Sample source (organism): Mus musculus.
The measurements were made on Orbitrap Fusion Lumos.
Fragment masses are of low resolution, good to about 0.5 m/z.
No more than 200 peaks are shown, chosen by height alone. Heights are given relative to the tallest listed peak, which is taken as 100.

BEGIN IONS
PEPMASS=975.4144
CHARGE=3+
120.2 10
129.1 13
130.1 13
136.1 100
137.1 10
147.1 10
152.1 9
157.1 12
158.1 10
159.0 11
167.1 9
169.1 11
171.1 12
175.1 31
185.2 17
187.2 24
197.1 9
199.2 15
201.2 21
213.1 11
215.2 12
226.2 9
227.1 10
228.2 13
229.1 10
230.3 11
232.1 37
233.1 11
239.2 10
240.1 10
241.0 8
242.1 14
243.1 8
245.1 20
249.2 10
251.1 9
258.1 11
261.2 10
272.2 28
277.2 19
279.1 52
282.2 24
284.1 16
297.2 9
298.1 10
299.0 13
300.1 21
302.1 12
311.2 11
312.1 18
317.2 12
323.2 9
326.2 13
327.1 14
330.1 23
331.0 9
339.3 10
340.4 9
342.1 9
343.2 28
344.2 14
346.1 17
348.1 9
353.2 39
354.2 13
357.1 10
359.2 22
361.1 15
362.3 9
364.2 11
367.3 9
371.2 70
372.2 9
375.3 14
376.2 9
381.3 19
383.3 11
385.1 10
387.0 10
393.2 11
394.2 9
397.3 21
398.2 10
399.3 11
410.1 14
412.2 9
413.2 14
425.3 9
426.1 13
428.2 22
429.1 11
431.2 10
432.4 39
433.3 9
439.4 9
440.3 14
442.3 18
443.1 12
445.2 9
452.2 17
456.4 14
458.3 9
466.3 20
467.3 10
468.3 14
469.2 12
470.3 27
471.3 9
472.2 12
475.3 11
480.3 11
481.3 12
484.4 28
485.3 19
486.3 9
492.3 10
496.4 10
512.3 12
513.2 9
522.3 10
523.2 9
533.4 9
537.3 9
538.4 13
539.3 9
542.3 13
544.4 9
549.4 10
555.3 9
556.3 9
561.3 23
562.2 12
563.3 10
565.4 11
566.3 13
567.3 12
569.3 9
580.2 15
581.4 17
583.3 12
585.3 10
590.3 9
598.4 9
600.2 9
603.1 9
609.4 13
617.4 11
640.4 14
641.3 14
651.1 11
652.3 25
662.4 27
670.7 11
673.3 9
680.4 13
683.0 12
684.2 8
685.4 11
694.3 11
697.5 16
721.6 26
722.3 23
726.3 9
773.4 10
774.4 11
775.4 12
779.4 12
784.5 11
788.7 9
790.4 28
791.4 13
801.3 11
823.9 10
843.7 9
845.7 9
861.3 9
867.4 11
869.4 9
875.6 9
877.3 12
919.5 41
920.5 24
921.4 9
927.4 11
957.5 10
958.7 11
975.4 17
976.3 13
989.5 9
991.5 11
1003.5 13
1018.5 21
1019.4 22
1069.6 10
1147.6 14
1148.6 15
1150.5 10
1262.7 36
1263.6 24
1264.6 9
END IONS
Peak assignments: 175.1 [y_1], 232.1 [y_2], 432.4 [y_4], 561.3 [y_5], 662.4 [y_6], 790.4 [y_7], 919.5 [y_8], 1018.5 [y_9], 1147.6 [y_10], 1262.7 [y_11], 242.1 [b_2], 311.2 [b_3-18], 774.4 [b_8-98], 433.3 [y_4 M+1], 791.4 [y_7 M+1], 920.5 [y_8 M+1], 1263.6 [y_11 M+1]
Best hit: LQSDSS[Phospho]SSTQVFESVDEVEQTEAEGR
Posterior probability: 0.15
Not ruled out: LQSDSSSSTQVFES[Phospho]VDEVEQTEAEGR (0.15); LQSDSSSS[Phospho]TQVFESVDEVEQTEAEGR (0.15); LQS[Phospho]DSSSSTQVFESVDEVEQTEAEGR (0.15)
Measured neutral mass: 2923.221 Da